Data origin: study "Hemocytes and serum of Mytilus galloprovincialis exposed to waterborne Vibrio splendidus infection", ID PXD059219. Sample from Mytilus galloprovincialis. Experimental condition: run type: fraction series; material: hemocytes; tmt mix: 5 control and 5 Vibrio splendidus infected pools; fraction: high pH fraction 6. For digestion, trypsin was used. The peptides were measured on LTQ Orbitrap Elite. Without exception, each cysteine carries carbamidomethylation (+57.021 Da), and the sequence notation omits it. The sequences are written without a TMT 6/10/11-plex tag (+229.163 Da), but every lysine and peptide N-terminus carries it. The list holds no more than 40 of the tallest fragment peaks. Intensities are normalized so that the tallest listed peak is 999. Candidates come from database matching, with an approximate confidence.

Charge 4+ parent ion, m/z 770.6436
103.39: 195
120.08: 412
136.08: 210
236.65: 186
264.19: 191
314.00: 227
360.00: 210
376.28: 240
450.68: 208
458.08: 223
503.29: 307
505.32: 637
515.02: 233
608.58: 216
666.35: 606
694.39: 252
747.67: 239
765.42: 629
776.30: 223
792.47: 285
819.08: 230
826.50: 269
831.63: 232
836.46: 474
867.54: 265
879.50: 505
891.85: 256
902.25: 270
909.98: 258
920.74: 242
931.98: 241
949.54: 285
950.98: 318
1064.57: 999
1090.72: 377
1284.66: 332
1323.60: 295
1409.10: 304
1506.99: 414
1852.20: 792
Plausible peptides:
1. LCYVALDFEQEMQTAATSSSLEK | 0.90
Theoretical neutral mass: 3078.5295 Da
Explained intensity: 42%
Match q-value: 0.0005
Species: Mytilus galloprovincialis
Observed mass: 3078.545 Da
Matched peaks: 120.08 [imm. F] | 136.08 [imm. Y] | 376.28 [y1] | 503.29 [b2] | 505.32 [y2] | 666.35 [b3] | 765.42 [b4] | 792.47 [y5] | 836.46 [b5] | 879.50 [y6] | 949.54 [b6] | 1064.57 [b7]